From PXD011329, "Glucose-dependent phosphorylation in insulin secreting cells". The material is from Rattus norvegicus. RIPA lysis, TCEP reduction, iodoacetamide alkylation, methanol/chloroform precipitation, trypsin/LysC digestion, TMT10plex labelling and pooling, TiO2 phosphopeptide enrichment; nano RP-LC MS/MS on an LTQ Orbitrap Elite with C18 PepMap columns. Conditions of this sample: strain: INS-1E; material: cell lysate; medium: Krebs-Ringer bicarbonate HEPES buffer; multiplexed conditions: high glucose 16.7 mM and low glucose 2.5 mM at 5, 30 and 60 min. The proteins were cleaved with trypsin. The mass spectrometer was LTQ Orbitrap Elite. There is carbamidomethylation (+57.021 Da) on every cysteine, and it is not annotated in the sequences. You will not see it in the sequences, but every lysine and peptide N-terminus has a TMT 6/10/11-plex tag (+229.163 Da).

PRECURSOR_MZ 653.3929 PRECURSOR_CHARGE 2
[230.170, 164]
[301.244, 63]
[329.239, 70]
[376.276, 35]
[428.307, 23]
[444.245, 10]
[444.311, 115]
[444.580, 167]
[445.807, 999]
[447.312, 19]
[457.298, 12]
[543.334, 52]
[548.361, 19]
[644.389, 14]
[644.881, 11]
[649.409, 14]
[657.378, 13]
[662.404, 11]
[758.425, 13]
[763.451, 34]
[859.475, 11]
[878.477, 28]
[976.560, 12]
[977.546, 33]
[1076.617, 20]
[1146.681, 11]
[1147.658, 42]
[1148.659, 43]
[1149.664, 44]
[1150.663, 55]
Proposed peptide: VVDNTTAK
Confidence in the match: confident
PTMs: only the fixed ones; Calculated monoisotopic mass: 1304.7706 Da; Bond coverage: 7 of 7; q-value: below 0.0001; Neutral mass: 1304.771 Da
Ion assignments: y1 +K = 376.276 | y2 +A = 447.312 | y3 +T = 548.361 | y4 +T = 649.409 | y5 +N = 763.451 | y6 +D = 878.477 | y7 +V = 977.546 | b1 +V = 329.239 | b2 +V = 428.307 | b3 +D = 543.334 | b4 +N = 657.378 | b5 +T = 758.425 | b6 +T = 859.475 | a1 = 301.244 | prec-H2O++ = 644.389 | prec-NH3++ = 644.881 | cleaved tag = 230.170